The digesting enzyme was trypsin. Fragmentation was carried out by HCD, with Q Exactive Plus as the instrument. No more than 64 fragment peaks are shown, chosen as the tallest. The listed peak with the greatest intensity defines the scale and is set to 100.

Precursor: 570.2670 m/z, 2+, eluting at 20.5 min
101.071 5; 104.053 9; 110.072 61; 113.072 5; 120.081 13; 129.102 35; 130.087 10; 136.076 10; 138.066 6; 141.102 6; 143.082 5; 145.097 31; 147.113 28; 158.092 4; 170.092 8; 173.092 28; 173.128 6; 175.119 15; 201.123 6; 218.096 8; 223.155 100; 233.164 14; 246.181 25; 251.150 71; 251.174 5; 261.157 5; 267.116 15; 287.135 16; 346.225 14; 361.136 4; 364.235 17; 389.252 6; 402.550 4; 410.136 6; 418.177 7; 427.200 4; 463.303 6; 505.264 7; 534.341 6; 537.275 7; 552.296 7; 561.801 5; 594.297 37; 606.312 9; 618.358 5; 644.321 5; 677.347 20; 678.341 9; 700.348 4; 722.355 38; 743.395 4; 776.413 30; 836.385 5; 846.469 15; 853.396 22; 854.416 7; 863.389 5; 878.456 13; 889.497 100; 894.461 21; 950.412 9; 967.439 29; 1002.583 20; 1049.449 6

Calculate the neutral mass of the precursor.
Mass (neutral) 1138.519 Da, computed as (m/z − 1.00728) × 2.

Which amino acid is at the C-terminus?
R, that is, arginine.

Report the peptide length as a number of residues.
A total of 10 residues.

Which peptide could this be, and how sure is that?
* TANMQGNTFR (high, 99%)

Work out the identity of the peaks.
  101.071 immonium Q
  104.053 immonium M
  120.081 immonium F
  145.097 a2
  158.092 y1-NH3
  173.092 b2
  175.119 y1
  287.135 b3
  418.177 b4
  427.200 y7^2
  537.275 y4
  594.297 y5
  722.355 y6
  853.396 y7
  950.412 y8-NH3
  967.439 y8
Apparently also in the isolation window: HIIVATGSDVK, 2+, precursor 570.32. Ions: y1 147.113, y2 246.181, b2 251.150, b3 364.235, b4 463.303, y5 505.264, b5 534.341, y6 606.312, y7 677.347, y8 776.413, y9 889.497, b9 894.461, y10 1002.583